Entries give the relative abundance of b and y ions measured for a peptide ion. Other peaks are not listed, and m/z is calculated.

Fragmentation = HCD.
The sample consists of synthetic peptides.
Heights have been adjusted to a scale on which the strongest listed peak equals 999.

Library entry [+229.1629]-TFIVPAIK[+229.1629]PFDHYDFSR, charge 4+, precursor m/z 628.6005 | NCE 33
175.119 30 y1
262.151 10 y2
331.218 60 b1
409.219 170 y3
412.688 110 y6²⁺
470.201 30 y7²⁺
478.286 509 b2
514.263 30 y10³⁺
524.246 120 y4
543.736 10 y8²⁺
551.958 30 y11³⁺
575.637 10 y12³⁺
591.370 999 b3
592.262 160 y9²⁺
607.988 400 y13³⁺
609.031 40 b12³⁺
641.010 20 y14³⁺
664.939 290 b8²⁺
687.310 170 y5
690.439 420 b4
701.727 20 b14³⁺
770.891 140 y10²⁺
787.000 20 b10²⁺
787.492 10 b5
824.369 170 y6
827.433 100 y11²⁺
844.513 120 b11²⁺
858.529 50 b6
862.952 90 y12²⁺
911.478 619 y13²⁺
939.396 40 y7
961.012 20 y14²⁺
1086.464 20 y8
1183.517 170 y9

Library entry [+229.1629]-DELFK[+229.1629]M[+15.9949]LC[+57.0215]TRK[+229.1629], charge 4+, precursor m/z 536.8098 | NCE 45
266.692 150 y2²⁺
317.216 190 y3²⁺
345.197 979 b1
376.276 999 y1
397.231 70 y4²⁺
453.773 140 y5²⁺
474.240 719 b2
546.329 879 b5²⁺
587.324 589 b3
590.321 50 b10³⁺
619.846 40 b6²⁺
734.392 190 b4
884.978 220 b10²⁺
906.539 50 y5

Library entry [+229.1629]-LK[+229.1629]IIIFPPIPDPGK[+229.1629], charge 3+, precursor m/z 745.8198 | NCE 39
265.679 150 y3²⁺
323.192 20 y4²⁺
343.254 10 b1
350.760 30 b2²⁺
371.718 40 y5²⁺
376.276 70 y1
407.302 160 b3²⁺
433.297 50 y2
463.844 509 b4²⁺
520.386 579 b5²⁺
525.313 260 y8²⁺
530.350 999 y3
593.920 659 b6²⁺
642.446 80 b7²⁺
645.377 40 y4
700.512 40 b2
742.430 280 y5
813.596 60 b3
855.514 10 y6
926.680 90 b4
952.567 40 y7
1039.764 100 b5
1049.619 50 y8
1186.833 90 b6

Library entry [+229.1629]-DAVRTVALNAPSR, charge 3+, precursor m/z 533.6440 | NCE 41
175.119 599 y1
180.106 20 y3²⁺
262.151 30 y2
336.206 210 b4²⁺
345.197 220 b1
359.204 230 y3
386.729 70 b5²⁺
416.234 330 b2
430.241 210 y4
436.264 60 b6²⁺
471.782 250 b7²⁺
515.303 290 b3
528.324 320 b8²⁺
542.815 20 y10²⁺
544.284 400 y5
585.346 999 b9²⁺
592.349 30 y11²⁺
620.864 270 b10²⁺
627.867 490 y12²⁺
657.368 300 y6
669.391 40 b11²⁺
712.907 130 b12²⁺
728.405 500 y7
827.473 210 y8
871.520 10 b6
928.521 290 y9
942.557 40 b7
1055.641 70 b8
1084.622 30 y10
1169.684 50 b9
1240.721 30 b10

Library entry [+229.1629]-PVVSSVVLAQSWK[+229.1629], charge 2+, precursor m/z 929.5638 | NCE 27
376.276 999 y1
426.291 799 b2
525.360 939 b3
562.355 519 y2
612.392 569 b4
649.387 639 y3
699.424 420 b5
777.446 410 y4
798.492 709 b6
848.483 609 y5
897.561 759 b7
961.567 729 y6
1010.645 609 b8
1060.635 659 y7
1081.682 240 b9
1246.736 190 y9
1333.768 500 y10

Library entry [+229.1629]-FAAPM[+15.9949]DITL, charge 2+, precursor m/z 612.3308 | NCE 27
132.102 50 y1
233.150 470 y2
448.276 80 b2
519.313 999 b3
616.366 30 b4
763.401 140 b5
878.428 809 b6
991.512 350 b7

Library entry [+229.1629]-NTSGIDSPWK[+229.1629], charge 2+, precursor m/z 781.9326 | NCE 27
344.213 170 b1
376.276 300 y1
445.261 90 b2
532.293 90 b3
562.355 30 y2
589.314 40 b4
659.408 220 y3
702.398 90 b5
746.440 899 y4
817.425 999 b6
861.467 130 y5
904.457 130 b7
1031.572 50 y7
1118.604 50 y8
1219.652 60 y9

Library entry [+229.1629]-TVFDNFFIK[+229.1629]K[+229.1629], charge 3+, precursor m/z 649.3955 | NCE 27
331.218 100 b1
367.270 70 y2²⁺
376.276 150 y1
423.812 80 y3²⁺
430.286 90 b2
497.347 100 y4²⁺
570.881 60 y5²⁺
577.355 40 b3
627.902 999 y6²⁺
685.416 40 y7²⁺
692.382 410 b4
733.534 80 y2
758.950 120 y8²⁺
785.955 80 b9²⁺
806.425 50 b5
808.484 100 y9²⁺

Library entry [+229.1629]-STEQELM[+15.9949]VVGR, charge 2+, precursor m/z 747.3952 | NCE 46
175.119 569 y1
232.140 170 y2
317.202 440 b1
331.209 180 y3
418.250 200 b2
430.277 210 y4
547.292 589 b3
675.351 579 b4
804.394 999 b5
917.478 280 b6

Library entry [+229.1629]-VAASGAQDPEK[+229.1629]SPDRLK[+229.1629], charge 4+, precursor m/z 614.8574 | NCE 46
323.234 470 y3²⁺
329.239 909 b1
376.276 539 y1
400.276 999 b2
429.274 60 y5²⁺
434.615 130 y7³⁺
471.313 779 b3
472.790 70 y6²⁺
489.360 370 y2
509.980 789 y9³⁺
558.345 480 b4
615.366 999 b5
645.461 270 y3
651.419 80 y7²⁺
662.706 10 y14³⁺
686.403 979 b6
715.940 40 y8²⁺
760.488 20 y4
764.467 410 y9²⁺
814.462 130 b7
821.980 30 y10²⁺
857.541 110 y5
929.489 400 b8
944.573 90 y6
950.039 10 y13²⁺
1064.592 20 y16²⁺
1527.926 20 y9

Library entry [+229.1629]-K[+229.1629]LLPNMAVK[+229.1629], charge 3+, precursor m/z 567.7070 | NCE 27
350.760 91 b2²⁺
376.276 182 y1
407.302 999 b3²⁺
444.762 182 y6²⁺
475.344 91 y2
512.850 91 b5²⁺
546.381 182 y3
578.370 182 b6²⁺
613.888 182 b7²⁺
888.517 272 y6

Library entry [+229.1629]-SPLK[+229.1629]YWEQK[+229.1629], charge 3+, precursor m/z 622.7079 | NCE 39
317.202 969 b1
376.276 424 y1
442.802 424 b4²⁺
504.334 515 y2
524.334 363 b5²⁺
527.339 121 b3
617.373 363 b6²⁺
633.377 484 y3
670.392 151 y6²⁺
681.895 303 b7²⁺
726.934 61 y7²⁺
745.924 121 b8²⁺
775.461 999 y8²⁺
819.456 726 y4
884.597 61 b4
982.520 303 y5